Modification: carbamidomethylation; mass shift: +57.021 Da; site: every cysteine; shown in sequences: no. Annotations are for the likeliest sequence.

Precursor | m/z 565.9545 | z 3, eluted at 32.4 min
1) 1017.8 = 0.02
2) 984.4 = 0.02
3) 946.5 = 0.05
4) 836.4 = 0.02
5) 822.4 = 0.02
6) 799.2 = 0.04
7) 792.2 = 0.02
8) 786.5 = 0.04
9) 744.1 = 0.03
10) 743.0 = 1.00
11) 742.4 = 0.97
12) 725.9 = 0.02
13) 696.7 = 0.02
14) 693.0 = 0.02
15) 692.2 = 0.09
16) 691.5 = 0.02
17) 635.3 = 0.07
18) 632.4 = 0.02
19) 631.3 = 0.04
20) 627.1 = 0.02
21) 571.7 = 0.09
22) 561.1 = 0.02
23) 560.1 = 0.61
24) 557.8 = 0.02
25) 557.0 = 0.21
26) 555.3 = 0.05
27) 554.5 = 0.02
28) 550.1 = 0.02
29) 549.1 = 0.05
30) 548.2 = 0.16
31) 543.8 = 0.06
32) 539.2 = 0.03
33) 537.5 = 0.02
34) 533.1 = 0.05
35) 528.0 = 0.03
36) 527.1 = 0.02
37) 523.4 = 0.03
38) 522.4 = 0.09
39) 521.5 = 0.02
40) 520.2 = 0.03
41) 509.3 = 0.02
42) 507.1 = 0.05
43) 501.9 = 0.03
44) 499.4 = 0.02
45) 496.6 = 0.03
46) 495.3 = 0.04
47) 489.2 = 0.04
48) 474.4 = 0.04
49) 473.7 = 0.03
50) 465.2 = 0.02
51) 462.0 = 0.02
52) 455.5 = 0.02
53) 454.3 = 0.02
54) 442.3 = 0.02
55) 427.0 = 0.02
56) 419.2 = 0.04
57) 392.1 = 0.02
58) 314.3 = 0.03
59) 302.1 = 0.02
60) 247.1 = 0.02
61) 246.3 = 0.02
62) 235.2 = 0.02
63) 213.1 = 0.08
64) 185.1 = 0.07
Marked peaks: 454.3 = y_8^2, 522.4 = y_9^2 +H, 571.7 = y_10^2 +P, 692.2 = y_12^2 +LQ, 742.4 = y_13^2 +T, 799.2 = y_14^2 +I, 213.1 = b_2 +VI, 314.3 = b_3 +T, 555.3 = b_5 +LQ, 725.9 = b_13^2, 185.1 = a_2, 560.1 = parent-H2O^3
Suggested sequence: VITLQPHAGEM(+15.99)QEAR
Estimated confidence: 0.99
Modifications: oxidation on M11; Calculated mass: 1694.8410 Da; Error: +0.4 ppm; Share of listed intensity explained: 44%; Precursor neutral mass: 1694.842 Da; Order not fixed by the main ion series: L4-Q5, A8-E13, A14-R15

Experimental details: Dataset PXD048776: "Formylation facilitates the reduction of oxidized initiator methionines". The biological material was derived from Escherichia coli. Sample details: method: C18 nanoLC, Orbitrap Fusion Lumos, positive mode, DDA CID. The digest was prepared with trypsin. MS/MS fragmentation: CID. Fragments were measured at unit resolution, so match them within 0.5 m/z.